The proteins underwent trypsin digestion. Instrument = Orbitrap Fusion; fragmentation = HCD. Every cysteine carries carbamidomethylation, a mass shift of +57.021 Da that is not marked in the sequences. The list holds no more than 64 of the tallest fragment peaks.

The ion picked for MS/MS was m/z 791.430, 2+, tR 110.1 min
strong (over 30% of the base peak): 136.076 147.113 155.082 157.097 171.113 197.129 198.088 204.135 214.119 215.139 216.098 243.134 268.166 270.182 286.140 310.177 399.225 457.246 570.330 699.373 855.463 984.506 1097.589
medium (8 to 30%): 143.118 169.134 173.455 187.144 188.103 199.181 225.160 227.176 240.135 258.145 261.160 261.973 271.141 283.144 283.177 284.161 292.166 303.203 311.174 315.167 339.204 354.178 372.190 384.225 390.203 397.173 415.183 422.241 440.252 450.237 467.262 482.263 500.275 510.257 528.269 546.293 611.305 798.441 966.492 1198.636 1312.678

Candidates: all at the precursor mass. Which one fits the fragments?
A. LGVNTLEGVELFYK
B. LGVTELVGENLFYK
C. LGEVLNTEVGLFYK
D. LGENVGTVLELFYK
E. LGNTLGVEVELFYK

Candidate A. Count of matched b and y ions: 14 for A, 8 for B, 7 for C, 6 for D and 7 for E.

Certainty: confident
Fragment matches: 147.11 is y1, 310.18 is y2, 457.25 is y3, 570.33 is y4, 699.37 is y5, 798.44 is y6, 855.46 is y7, 984.51 is y8, 1097.59 is y9, 1198.64 is y10, 1312.68 is y11, 171.11 is b2, 270.18 is b3, 384.23 is b4, 292.17 is y2-H2O, 966.49 is y8-H2O, 467.26 is b5-H2O, 143.12 is a2, 157.10 is internal-GV, 187.14 is internal-TL-CO, 188.10 is internal-NT-CO, 197.13 is internal-TL-H2O, 198.09 is internal-NT-H2O, 214.12 is internal-VN, 215.14 is internal-TL, 216.10 is internal-NT, 243.13 is internal-LE, 261.16 is internal-LF, 271.14 is internal-GVN, 286.14 is internal-EGV, 315.17 is internal-VNT, 372.19 is internal-GVNT, 390.20 is internal-ELF, 399.23 is internal-LEGV, 415.18 is internal-EGVE, 136.08 is immonium Y